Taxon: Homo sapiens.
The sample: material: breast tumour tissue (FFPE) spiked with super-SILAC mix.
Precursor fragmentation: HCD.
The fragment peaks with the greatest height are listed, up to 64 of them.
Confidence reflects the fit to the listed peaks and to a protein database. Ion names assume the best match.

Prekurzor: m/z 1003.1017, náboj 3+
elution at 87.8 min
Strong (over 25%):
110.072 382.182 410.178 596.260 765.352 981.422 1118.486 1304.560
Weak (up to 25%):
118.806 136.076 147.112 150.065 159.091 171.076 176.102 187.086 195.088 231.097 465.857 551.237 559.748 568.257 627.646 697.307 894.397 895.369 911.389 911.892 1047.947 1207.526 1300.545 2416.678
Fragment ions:
m/z 231.097: y2 +PD
m/z 765.352: y7
m/z 894.397: y8 +E
m/z 981.422: y9 +S
m/z 1118.486: y10 +H
m/z 559.748: y10++
m/z 1304.560: y11 +W
m/z 911.389: y17++
m/z 1047.947: y20++ +SSV
m/z 410.178: b5
m/z 596.260: b6 +W
m/z 697.307: b7 +T
m/z 551.237: y10-NH3++
m/z 895.369: b9-H2O
m/z 382.182: a5
m/z 195.088: internal-GH
m/z 110.072: immonium H
m/z 159.091: immonium W
m/z 911.892: y17++ isotope
Possible peptides:
* GSAGHWTSESSVSGSTGQWHSESGSFRPD | 90%
Modifications: none | Formula: C126H179N39O48 | Calculated mass: 3006.2765 Da | Source protein: Fibrinogen alpha chain (FGA, P02671) | Taxon: Homo sapiens | Precursor neutral mass: 3006.283 Da